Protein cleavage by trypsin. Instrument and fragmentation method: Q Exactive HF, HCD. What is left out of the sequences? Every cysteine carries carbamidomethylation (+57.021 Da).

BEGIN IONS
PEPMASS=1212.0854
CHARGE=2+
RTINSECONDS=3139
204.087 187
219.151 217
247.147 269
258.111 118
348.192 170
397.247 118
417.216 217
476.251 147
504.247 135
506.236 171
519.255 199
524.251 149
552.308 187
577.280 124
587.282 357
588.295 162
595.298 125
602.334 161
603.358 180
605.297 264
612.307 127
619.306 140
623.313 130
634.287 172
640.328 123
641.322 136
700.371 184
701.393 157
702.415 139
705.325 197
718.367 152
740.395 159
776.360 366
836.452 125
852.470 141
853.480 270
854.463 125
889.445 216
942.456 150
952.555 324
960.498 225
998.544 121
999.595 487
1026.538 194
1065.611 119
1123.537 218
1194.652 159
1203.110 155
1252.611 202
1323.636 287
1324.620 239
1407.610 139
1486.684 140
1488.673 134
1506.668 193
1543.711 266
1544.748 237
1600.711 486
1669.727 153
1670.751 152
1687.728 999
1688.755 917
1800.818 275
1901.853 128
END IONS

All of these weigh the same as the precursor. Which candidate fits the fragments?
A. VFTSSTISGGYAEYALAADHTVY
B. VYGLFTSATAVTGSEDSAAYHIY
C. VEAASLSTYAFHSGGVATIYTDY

The answer is VFTSSTISGGYAEYALAADHTVY, option A. Totals of matched b and y ions: 15 for A, 1 for B and 0 for C.

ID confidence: confident
Labelled peaks: a2+ (219.15) | b2+ (247.15) | AAD internal (258.11) | b3+ (348.19) | b4-H2O+ (417.22) | b5-H2O+ (504.25) | y4+ (519.26) | b6-H2O+ (605.30) | b6+ (623.31) | y5+ (634.29) | y6+ (705.33) | b7-H2O+ (718.37) | y7+ (776.36) | y8+ (889.45) | y9-H2O+ (942.46) | y10+ (1123.54) | y12+ (1323.64) | y13+ (1486.68) | y14+ (1543.71) | y15+ (1600.71) | y16-H2O+ (1669.73) | y16+ (1687.73) | y17+ (1800.82)